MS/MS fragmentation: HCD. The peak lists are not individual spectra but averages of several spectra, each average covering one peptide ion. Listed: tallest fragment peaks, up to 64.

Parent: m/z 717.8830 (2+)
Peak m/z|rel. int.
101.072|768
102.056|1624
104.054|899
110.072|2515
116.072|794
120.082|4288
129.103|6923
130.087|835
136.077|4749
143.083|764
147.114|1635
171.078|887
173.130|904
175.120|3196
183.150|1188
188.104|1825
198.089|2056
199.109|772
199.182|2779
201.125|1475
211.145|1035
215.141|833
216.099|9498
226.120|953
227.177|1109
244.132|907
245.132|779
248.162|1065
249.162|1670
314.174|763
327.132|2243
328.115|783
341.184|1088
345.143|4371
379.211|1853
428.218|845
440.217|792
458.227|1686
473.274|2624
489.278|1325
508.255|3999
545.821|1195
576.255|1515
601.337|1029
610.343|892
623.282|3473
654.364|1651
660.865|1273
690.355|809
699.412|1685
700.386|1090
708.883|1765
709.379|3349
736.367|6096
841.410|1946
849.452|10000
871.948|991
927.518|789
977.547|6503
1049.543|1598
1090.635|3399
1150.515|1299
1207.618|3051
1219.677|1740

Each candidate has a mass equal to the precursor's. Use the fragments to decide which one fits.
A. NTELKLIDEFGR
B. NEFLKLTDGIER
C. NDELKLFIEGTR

NTELKLIDEFGR, option A. How many b and y ions does each candidate match? 18 for A, 3 for B and 2 for C.

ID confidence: secure, 99%
Fragment annotation: 102.056 [imm. E], 120.082 [imm. F], 175.120 [y1+], 188.104 [a2+], 198.089 [b2-H2O+], 199.182 [int(LI-CO)], 216.099 [b2+], 227.177 [int(LI)], 327.132 [b3-H2O+], 328.115 [b3-NH3+], 345.143 [b3+], 379.211 [y3+], 440.217 [b4-H2O+], 458.227 [b4+], 489.278 [y8++], 508.255 [y4+], 545.821 [y9++], 601.337 [y10-H2O++], 610.343 [y10++], 623.282 [y5+], 660.865 [y11++], 699.412 [b6+], 708.883 [precursor-H2O++], 709.379 [precursor-NH3++], 736.367 [y6+], 849.452 [y7+], 927.518 [b8+], 977.547 [y8+], 1090.635 [y9+], 1219.677 [y10+]